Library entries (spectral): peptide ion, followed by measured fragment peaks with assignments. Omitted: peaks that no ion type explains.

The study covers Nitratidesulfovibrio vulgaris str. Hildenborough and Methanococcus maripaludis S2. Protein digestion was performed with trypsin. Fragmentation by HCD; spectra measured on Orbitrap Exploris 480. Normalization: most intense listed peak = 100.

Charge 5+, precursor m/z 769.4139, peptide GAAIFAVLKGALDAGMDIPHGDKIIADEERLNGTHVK
1. 101.0711 28 <a2>
2. 110.0714 9 <H immonium>
3. 120.0808 11 <F immonium>
4. 129.0660 36 <b2>
5. 129.1023 30 <y1-H2O>
6. 200.1033 100 <b3>
7. 285.1928 44 <a4>
8. 313.1877 34 <b4>
9. 318.1819 19 <int. FAV>
10. 431.2675 10 <int. IFAV>
11. 432.2630 14 <a5>
12. 460.2592 10 <b5>
13. 527.2966 11 <y9++>
14. 531.2932 10 <b6>
15. 591.8167 13 <y10++>
16. 710.3773 67 <y19+++>
17. 748.0718 29 <y20+++>
18. 766.0106 11 <precursor-NH3^5>
19. 766.2095 10 <precursor-NH3^5 13C>
20. 786.4160 20 <y21+++>
21. 830.1049 14 <y22+++>
22. 849.1060 53 <y23+++>
23. 872.7780 32 <y24+++>
24. 911.1235 38 <y25+++>
25. 948.0037 14 <y17++>
26. 948.8141 13 <y26+++>
27. 972.4943 10 <y27+++>
28. 991.5064 57 <y28+++>
29. 999.5995 14 <b11>
30. 1016.5322 11 <y18++>
31. 1034.2041 24 <y29+++>
32. 1065.0665 78 <y19++>
33. 1071.8976 9 <y30+++>
Probability: 99%